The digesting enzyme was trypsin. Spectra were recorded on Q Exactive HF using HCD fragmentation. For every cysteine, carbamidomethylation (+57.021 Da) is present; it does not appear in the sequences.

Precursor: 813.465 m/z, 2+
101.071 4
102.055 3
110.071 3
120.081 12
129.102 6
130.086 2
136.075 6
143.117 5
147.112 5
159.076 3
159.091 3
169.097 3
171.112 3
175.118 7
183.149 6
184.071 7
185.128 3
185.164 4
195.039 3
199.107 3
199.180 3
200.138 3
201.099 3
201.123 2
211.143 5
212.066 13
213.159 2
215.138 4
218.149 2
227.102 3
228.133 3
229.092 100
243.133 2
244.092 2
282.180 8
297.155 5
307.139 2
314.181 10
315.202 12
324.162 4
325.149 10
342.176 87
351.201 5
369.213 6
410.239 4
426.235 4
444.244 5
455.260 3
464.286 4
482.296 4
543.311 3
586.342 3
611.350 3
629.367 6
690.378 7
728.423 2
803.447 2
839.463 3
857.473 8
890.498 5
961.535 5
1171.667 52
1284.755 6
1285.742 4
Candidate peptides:
  NNLLPLASIFVEPAK, probability 99%
PTMs: none; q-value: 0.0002
Peak annotations:
m/z 102.055: imm. E
m/z 120.081: imm. F
m/z 129.102: y1-H2O
m/z 130.086: y1-NH3
m/z 147.112: y1
m/z 159.076: internal AS
m/z 169.097: internal PA
m/z 183.149: internal LP-CO
m/z 185.128: internal LA
m/z 199.107: internal EP-CO
m/z 200.138: y2-H2O
m/z 201.099: a2
m/z 201.123: y2-NH3
m/z 211.143: internal LP
m/z 212.066: b2-NH3
m/z 218.149: y2
m/z 227.102: internal EP
m/z 228.133: internal NL
m/z 229.092: b2
m/z 282.180: internal PLA
m/z 314.181: a3
m/z 315.202: y3
m/z 324.162: b3-H2O
m/z 325.149: b3-NH3
m/z 342.176: b3
m/z 369.213: internal PLAS
m/z 426.235: y4-H2O
m/z 444.244: y4
m/z 455.260: b4
m/z 482.296: internal PLASI
m/z 543.311: y5
m/z 586.342: y11++
m/z 629.367: internal PLASIF
m/z 690.378: y6
m/z 890.498: y8
m/z 961.535: y9
m/z 1171.667: y11
m/z 1284.755: y12